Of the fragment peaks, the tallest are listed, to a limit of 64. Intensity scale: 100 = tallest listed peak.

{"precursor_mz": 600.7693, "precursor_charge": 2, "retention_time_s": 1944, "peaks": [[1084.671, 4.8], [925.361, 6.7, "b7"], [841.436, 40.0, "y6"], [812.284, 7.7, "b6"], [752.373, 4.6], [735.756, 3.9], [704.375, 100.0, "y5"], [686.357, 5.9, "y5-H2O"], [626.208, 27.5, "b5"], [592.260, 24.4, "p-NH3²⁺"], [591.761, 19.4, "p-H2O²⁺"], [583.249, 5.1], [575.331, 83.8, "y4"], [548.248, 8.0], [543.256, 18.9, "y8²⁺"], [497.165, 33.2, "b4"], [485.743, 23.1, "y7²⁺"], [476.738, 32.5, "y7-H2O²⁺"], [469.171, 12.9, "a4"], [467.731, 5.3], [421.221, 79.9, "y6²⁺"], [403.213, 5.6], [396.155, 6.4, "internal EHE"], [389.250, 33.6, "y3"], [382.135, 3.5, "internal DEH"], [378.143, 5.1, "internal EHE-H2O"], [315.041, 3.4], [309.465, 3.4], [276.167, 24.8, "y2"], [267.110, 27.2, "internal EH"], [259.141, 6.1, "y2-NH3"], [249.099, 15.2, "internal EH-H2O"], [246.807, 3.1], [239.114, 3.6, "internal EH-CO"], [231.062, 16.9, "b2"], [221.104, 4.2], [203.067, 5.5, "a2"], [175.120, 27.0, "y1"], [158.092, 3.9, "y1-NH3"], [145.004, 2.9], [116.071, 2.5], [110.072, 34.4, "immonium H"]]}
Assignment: DDEHEWITR, 99%
Modifications: none | Monoisotopic mass: 1199.5207 Da | Explained intensity: 93% | Bond coverage: 8 of 8 | Precursor neutral mass: 1199.524 Da | Order not fixed by the main ion series: none

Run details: The sample derives from Homo sapiens. The fragments were produced by HCD.